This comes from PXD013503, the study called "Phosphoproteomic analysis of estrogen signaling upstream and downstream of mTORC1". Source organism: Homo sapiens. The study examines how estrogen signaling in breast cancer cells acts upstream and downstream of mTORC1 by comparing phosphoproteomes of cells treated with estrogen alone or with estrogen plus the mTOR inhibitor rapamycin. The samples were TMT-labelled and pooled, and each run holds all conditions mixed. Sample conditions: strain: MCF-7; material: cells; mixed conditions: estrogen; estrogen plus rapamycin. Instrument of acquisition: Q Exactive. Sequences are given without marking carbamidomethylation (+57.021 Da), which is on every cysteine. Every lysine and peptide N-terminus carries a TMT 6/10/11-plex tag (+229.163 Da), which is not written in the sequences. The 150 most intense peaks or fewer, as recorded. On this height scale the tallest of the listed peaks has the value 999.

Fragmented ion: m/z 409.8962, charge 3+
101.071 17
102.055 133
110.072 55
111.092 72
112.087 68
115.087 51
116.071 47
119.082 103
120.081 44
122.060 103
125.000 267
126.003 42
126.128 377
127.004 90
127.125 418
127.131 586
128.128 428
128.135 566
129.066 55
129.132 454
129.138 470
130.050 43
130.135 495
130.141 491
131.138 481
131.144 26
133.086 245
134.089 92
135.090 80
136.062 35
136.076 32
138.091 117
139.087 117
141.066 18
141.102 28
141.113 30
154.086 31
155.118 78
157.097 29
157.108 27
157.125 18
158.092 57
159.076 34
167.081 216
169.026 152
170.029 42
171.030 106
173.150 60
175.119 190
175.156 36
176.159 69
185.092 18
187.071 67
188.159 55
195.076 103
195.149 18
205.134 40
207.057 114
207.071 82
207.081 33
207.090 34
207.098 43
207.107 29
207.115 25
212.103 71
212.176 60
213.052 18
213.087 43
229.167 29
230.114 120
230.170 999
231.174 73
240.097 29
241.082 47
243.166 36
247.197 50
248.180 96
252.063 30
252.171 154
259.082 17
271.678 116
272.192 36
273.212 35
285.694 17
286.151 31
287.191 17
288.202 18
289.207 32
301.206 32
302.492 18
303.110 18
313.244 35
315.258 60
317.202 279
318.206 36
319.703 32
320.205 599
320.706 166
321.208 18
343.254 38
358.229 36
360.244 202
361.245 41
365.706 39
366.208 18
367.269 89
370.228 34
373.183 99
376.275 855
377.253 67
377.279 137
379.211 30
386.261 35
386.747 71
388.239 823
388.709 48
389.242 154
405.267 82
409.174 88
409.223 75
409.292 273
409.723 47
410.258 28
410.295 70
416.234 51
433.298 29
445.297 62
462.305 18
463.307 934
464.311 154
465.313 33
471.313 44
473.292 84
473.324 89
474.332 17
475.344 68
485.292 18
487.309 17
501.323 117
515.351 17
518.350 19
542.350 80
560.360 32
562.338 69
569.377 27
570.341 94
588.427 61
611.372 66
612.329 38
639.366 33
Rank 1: SALS(+79.97)PSK
Posterior probability: 0.98
Lower-ranked matches: none found
Chemical formula: C45[13C]8H93N10[15N]2O18P | Monoisotopic mass: 1226.6677 Da | Precursor error: -0.8 ppm | Order not shown by the fragments: none
Annotation: cleaved tag (230.170), y2 (463.307), y1 (376.275), b2 (388.239), reporter (127.131), reporter (128.135), reporter (130.135), reporter (130.141), reporter (131.138), reporter (129.138), reporter (129.132), reporter (128.128), reporter (127.125), reporter (126.128), b1 (317.202), a2 (360.244), b2 isotope (389.242), y2 isotope (464.311), y1 isotope (377.279), b3 (501.323), y3-H2O++ (271.678), b4-H3PO4 (570.341), a3 (473.324), y3-H2O (542.350), cleaved tag isotope (231.174), y2-H2O (445.297), a2 isotope (361.245), b1 isotope (318.206), b2-H2O (370.228), y2 2nd isotope (465.313), a1 (289.207), y3 (560.360), reporter (131.144), a3 isotope (474.332)